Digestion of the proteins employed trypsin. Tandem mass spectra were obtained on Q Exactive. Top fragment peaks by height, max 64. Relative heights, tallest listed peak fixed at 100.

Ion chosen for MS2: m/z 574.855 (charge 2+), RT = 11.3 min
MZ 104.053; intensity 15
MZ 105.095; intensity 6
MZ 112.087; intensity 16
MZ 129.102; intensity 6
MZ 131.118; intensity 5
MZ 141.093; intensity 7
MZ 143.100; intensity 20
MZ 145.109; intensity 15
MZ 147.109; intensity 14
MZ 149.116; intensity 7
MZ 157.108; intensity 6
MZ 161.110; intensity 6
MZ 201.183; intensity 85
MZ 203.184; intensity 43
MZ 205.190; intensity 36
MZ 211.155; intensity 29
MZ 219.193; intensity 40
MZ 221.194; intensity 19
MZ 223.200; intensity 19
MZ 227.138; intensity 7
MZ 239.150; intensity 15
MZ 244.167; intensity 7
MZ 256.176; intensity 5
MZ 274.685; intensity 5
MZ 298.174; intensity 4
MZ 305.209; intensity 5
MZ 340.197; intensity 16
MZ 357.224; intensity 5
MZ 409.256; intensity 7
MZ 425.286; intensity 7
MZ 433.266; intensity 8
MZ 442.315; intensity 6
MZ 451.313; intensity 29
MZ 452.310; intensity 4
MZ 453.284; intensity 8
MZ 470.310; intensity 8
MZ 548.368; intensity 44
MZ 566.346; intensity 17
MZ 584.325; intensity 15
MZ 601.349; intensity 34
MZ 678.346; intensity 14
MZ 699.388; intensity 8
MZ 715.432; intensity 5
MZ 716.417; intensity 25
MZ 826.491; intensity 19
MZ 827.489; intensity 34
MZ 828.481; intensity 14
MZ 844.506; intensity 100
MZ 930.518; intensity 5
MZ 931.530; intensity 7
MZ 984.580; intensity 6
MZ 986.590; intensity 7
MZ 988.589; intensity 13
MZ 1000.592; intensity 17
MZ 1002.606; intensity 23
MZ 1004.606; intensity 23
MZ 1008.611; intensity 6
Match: RVTIMPK[iTRAQ8plex] - fairly high
Modifications: an iTRAQ 8-plex tag on K7
Chemical formula: C44[13C]7H93N14[15N]O12S
Theoretical neutral mass: 1147.7054 Da
Explained intensity: 24%
Observed mass: 1147.695 Da
Order not fixed by the main ion series: R1-V2
Annotation: 451.313: y1, 548.368: y2, 256.176: b2, 357.224: b3, 470.310: b4, 601.349: b5, 239.150: b2-NH3, 340.197: b3-NH3, 453.284: b4-NH3, 584.325: b5-NH3, 442.315: a4, 566.346: parent-NH3++, 104.053: M immonium, 112.087: R-NH3 immonium